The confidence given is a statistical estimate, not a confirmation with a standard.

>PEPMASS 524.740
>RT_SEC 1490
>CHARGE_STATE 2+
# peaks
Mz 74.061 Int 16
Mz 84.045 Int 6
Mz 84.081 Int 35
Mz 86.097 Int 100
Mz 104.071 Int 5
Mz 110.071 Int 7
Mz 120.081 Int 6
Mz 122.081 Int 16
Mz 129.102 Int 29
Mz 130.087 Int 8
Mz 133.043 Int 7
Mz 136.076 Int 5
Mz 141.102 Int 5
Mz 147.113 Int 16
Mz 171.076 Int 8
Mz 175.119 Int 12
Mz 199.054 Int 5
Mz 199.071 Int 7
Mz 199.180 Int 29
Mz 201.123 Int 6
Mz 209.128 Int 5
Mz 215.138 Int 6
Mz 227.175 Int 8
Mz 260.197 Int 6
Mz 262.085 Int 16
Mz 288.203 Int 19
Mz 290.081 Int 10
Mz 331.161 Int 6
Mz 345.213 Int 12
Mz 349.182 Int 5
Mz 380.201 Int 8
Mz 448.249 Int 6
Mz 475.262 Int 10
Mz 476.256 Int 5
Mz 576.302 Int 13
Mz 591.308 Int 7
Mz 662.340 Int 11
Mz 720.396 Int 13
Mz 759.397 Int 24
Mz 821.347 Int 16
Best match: C(+57.02)EPASTDLR
How sure: 99%
Other possibilities: none
Calculated monoisotopic mass: 1047.4655 Da
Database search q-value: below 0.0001
Source protein: SH3-containing GRB2-like protein 3-interacting protein 1 (Sgip1, Q8VD37)
Protein positions: 674-682
Observed mass: 1047.465 Da
Interpreted peaks:
* 175.119 = y1
* 288.203 = y2
* 591.308 = y5
* 662.340 = y6
* 759.397 = y7
* 380.201 = y7^2
* 290.081 = b2
* 133.043 = a1
* 262.085 = a2
* 74.061 = imm. T
* 84.045 = imm. E-18
* 86.097 = imm. L/I

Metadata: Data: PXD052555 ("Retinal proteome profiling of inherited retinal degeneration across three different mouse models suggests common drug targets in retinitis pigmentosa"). The biological material was derived from Mus musculus. Retinal proteomes of inherited retinal degeneration mouse models were compared with age- and sex-matched wild-type mice to find shared disease pathways and possible drug targets in retinitis pigmentosa. This set holds the rd10 cohort reared in darkness to postnatal day 28, then moved to cyclic light and sampled at postnatal day 38, with 6 rd10 and 6 wild-type retinas analysed by data-dependent acquisition. Frozen retinas ground in liquid nitrogen, lysed in SDC buffer, reduced with TCEP, alkylated with chloroacetamide, digested with Lys-C and trypsin, desalted on C18; label-free DDA LC-MS/MS on Q Exactive, MaxQuant/MaxLFQ quantification. Conditions of this sample: material: retina; genotype: wild type; health: healthy; time: postnatal day 38; setting: dark rearing to postnatal day 28, then cyclic light rearing for 9 days; sex: female. Proteins were digested with trypsin. How were the spectra acquired? On Q Exactive, using HCD.